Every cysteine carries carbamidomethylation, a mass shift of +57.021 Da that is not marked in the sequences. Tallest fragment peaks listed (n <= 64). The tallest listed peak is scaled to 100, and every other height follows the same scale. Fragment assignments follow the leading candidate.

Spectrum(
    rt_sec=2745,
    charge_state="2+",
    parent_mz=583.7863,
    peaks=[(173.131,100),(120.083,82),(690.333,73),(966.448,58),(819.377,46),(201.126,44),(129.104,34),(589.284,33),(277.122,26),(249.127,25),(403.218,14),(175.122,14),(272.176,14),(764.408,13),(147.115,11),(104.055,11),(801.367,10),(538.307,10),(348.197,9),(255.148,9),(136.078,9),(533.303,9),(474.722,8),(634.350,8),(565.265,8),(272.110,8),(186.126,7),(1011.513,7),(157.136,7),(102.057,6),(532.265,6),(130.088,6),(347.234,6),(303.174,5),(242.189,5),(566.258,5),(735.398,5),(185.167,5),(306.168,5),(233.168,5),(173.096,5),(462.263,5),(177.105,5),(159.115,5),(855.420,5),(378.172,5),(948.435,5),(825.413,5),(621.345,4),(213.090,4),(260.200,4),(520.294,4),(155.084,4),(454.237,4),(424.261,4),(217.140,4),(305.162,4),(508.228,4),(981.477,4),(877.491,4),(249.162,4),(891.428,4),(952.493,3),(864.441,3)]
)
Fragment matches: 175.12: y1 +R | 272.18: y2 +P | 403.22: y3 +M | 532.27: y4 +E | 589.28: y5 +G | 690.33: y6 +T | 819.38: y7 +E | 966.45: y8 +F | 201.13: b2 +SL | 348.20: b3 +F | 255.15: y2-NH3 | 801.37: y7-H2O | 948.44: y8-H2O | 474.72: y8-H2O++ | 173.13: a2 | 249.13: int. FE-CO | 277.12: int. FE | 378.17: int. FET | 102.06: imm E | 104.06: imm M | 120.08: imm F
Suggested sequence: SLFETGEMPR
Conf.: near certain, 99%
Alternative assignments: none found
Molecular formula: C50H79N13O17S; Theoretical neutral mass: 1165.5438 Da; Precursor mass error: +12.2 ppm; Explained intensity: 69%; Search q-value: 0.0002; Source protein: ATP-dependent zinc metalloprotease FtsH (ftsH, A0AAW9K6C1); Species: Carnobacterium maltaromaticum; Order not shown by the fragments: S1-L2

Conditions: The sample: material: bacterial cells; medium: meat simulation medium; time: exponential growth phase. Digestion enzyme: trypsin. Acquisition details: instrument Q Exactive HF-X, fragmentation HCD.